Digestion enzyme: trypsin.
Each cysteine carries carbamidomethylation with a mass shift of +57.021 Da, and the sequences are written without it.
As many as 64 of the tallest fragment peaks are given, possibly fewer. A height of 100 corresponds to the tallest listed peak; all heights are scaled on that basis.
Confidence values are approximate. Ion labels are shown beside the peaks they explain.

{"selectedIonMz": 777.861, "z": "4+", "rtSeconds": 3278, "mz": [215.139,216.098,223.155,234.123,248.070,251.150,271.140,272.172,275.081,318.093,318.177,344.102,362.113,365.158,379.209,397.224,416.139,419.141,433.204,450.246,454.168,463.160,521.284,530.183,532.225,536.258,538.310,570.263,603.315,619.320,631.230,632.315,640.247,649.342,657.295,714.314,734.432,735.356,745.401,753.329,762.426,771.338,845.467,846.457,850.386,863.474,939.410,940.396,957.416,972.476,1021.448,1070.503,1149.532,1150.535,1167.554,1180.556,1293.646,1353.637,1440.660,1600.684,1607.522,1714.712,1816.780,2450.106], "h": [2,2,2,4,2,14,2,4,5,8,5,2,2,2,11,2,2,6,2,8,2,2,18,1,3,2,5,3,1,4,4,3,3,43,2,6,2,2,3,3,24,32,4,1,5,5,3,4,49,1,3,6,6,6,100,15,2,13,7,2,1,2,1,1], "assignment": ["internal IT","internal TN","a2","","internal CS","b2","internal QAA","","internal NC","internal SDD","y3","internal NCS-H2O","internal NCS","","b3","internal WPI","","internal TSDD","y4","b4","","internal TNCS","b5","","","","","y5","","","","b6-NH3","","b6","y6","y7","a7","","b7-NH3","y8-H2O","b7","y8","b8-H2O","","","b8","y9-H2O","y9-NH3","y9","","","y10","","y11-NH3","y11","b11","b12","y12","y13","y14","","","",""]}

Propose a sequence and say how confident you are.
LHQAAQITSDDITNCSWPIWGGSHN(+0.98)GNK 0.98